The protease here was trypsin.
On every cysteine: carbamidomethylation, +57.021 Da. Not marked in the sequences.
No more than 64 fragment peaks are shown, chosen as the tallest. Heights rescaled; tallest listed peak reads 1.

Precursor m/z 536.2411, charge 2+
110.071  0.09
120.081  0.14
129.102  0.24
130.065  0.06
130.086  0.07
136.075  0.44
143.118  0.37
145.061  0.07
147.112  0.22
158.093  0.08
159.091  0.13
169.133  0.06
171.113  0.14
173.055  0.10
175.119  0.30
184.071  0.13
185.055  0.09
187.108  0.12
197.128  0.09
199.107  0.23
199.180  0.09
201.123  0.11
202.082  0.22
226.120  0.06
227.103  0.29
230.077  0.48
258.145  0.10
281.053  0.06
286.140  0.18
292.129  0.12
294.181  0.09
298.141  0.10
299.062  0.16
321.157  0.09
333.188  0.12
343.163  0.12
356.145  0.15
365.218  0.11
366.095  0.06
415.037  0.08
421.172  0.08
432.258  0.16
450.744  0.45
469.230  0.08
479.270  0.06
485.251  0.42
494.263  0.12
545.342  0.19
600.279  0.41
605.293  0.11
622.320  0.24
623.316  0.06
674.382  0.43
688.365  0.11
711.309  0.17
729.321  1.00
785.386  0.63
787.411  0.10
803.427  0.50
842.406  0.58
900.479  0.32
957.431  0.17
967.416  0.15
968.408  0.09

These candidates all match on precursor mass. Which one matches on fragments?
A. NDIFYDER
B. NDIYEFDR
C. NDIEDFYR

C

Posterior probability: 99%
Annotation: 120.081 -> imm. F | 136.075 -> imm. Y | 158.093 -> y1-NH3 | 175.119 -> y1 | 202.082 -> a2 | 230.077 -> b2 | 292.129 -> y4-NH3++ | 321.157 -> y2-NH3 | 343.163 -> b3 | 485.251 -> y3 | 600.279 -> y4 | 711.309 -> y5-H2O | 729.321 -> y5 | 842.406 -> y6 | 957.431 -> y7